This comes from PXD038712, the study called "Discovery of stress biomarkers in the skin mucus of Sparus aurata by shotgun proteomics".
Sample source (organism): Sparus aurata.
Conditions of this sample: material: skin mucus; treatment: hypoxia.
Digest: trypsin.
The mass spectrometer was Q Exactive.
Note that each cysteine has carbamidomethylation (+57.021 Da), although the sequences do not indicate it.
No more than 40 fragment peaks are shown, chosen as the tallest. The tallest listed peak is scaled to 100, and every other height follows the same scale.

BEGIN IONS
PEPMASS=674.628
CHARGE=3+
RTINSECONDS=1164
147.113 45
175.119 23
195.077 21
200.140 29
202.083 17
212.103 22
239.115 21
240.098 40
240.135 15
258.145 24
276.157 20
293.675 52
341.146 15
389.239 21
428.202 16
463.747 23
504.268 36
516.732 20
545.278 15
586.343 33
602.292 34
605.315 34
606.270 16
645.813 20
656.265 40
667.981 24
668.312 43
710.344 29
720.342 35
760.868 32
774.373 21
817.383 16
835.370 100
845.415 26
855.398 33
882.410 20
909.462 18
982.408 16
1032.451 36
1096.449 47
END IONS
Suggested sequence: AKPAGNSNDAGGM[+15.9949]DDTDLEK - almost certain
PTMs: oxidation on M13
Intensity explained: 43%
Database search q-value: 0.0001
From protein: Vasodilator-stimulated phosphoprotein (vaspb, A0A671V2Q8)
Taxon: Sparus aurata
Order taken from the database: A1-K2, P3-D9
Matched peaks:
y1	147.113
b2	200.140
y2-H2O	258.145
y2	276.157
y3	389.239
b9++	428.202
y4	504.268
y5	605.315
y6	720.342
y7	835.370
b9	855.398
y8	982.408
y10-CH4SO	1032.451
y10	1096.449